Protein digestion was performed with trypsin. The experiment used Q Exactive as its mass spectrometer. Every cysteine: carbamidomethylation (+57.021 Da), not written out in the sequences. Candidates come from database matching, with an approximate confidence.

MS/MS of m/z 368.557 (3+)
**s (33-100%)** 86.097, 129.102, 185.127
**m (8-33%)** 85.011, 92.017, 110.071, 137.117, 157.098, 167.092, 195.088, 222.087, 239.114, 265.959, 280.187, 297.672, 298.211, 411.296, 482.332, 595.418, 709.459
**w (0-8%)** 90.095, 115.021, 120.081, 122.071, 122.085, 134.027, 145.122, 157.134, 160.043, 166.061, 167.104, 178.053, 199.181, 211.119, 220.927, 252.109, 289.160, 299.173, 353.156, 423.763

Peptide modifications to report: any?
Yes. Modification list: a heavy SILAC label on R10.

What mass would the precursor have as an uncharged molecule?
1102.649 Da, the result of (m/z minus 1.00728) times 3.

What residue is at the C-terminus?
Arginine [R].

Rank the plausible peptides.
GVTHNIALLR(+10.01) [99%]

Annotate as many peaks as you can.
86.097 (immonium L/I); 110.071 (immonium H); 129.102 (a2); 157.098 (b2); 185.127 (y1); 211.119 (internal TH-CO); 239.114 (internal TH); 252.109 (internal HN); 298.211 (y2); 299.173 (internal NIA); 353.156 (internal THN); 411.296 (y3); 423.763 (y7++); 482.332 (y4); 595.418 (y5); 709.459 (y6)

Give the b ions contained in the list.
b2.

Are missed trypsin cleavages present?
None were missed.

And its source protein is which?
Propionyl-CoA carboxylase alpha chain, mitochondrial (PCCA, P05165), residues 477 to 486.

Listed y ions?
y1, y2, y3, y4, y5, y6 and y7.